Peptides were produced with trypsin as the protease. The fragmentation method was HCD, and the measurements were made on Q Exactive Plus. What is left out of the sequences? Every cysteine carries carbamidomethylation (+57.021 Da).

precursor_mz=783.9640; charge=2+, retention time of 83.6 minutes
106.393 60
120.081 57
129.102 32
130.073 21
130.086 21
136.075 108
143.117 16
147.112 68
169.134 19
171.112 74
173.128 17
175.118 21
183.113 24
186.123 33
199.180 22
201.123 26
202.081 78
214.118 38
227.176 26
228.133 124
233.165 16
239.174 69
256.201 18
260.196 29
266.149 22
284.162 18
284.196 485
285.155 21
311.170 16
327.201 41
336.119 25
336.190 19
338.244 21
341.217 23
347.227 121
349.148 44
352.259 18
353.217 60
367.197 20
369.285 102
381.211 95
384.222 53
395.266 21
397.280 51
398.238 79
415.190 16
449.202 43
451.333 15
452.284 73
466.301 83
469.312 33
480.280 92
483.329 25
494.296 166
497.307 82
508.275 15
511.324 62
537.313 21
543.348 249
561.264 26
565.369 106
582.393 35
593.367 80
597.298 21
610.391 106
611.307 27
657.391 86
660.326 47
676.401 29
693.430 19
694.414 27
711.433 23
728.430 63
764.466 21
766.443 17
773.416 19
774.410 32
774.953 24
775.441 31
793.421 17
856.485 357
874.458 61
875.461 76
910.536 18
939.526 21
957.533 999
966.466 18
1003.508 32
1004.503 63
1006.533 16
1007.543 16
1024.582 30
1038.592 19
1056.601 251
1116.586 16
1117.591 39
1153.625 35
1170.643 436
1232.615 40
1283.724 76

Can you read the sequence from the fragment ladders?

The precursor ion (m/z 783.9640, charge 2+) has a neutral mass of 1565.913 Da.

y ladder from the C-terminus, baseline water + proton = 19.018:
y1 147.112: +128.094 = K
y2 260.196: +113.084 = L/I
y3 347.227: +87.031 = S
y5 543.348: +196.121 = tentatively P + V, order unknown
y6 657.391: +114.043 = N
y7 728.430: +71.039 = A
y(n) 856.485: +128.055 = tentatively Q, or A + G, order unknown
y(n) 957.533: +101.048 = T
y(n) 1056.601: +99.068 = V
y(n) 1170.643: +114.042 = N
y(n) 1283.724: +113.081 = L/I
Whole peptide (MH+) minus the last y ion: 283.20 = an unresolved gap

We read the b series from the N-terminus, starting from a proton (1.007):
b2 171.112: +170.105 = tentatively A + V, or G + L/I, order unknown
b3 284.196: +113.084 = L/I
b4 397.280: +113.084 = L/I
b5 511.324: +114.044 = N
b6 610.391: +99.067 = V
b7 711.433: +101.042 = T
b(n) 910.536: +199.103 = tentatively A + Q, order unknown
b(n) 1024.582: +114.046 = N

So far the sequence reads [170.105 Da]LLNVT[128.055 Da]AN[196.121 Da]SLK, with masses in place of the unread parts. Read L as L or I.

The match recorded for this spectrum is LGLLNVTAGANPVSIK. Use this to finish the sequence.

- LG: calculated 170.106, observed 170.105
- AG: calculated 128.059, observed 128.055
- PV: calculated 196.121, observed 196.121
The peptide's calculated mass is 1565.914 Da.

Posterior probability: 0.99
Peak labels: 147.112 = y1 | 260.196 = y2 | 347.227 = y3 | 543.348 = y5 | 657.391 = y6 | 728.430 = y7 | 856.485 = y9 | 957.533 = y10 | 1056.601 = y11 | 1170.643 = y12 | 1283.724 = y13 | 171.112 = b2 | 284.196 = b3 | 397.280 = b4 | 511.324 = b5 | 610.391 = b6 | 711.433 = b7 | 910.536 = b10 | 1024.582 = b11 | 129.102 = y1-18 | 130.086 = y1-17 | 384.222 = y8-18(2+) | 939.526 = y10-18 | 1038.592 = y11-18 | 1153.625 = y12-17 | 494.296 = b5-17 | 593.367 = b6-17 | 693.430 = b7-18 | 694.414 = b7-17 | 764.466 = b8-18 | 1007.543 = b11-17 | 143.117 = a2 | 256.201 = a3 | 369.285 = a4 | 483.329 = a5 | 582.393 = a6 | 774.953 = precursor-18(2+) | 775.441 = precursor-17(2+) | 173.128 = internal-VT-28 | 183.113 = internal-VT-18 | 186.123 = internal-NV-28 | 199.180 = internal-LL-28 | 201.123 = internal-VT | 214.118 = internal-NV | 227.176 = internal-LL | 228.133 = internal-LN | 266.149 = internal-PVS-18 | 284.162 = internal-PVS | 311.170 = internal-NPV | 327.201 = internal-LNV | 341.217 = internal-LLN | 398.238 = internal-GLLN
Likely interfering peptide: LGYDLETIVEQER, 2+, precursor 782.90. Ions: 175.118 = y1 | 449.202 = b4 | 561.264 = y4 | 660.326 = y5 | 773.416 = y6 | 874.458 = y7 | 1003.508 = y8 | 1116.586 = y9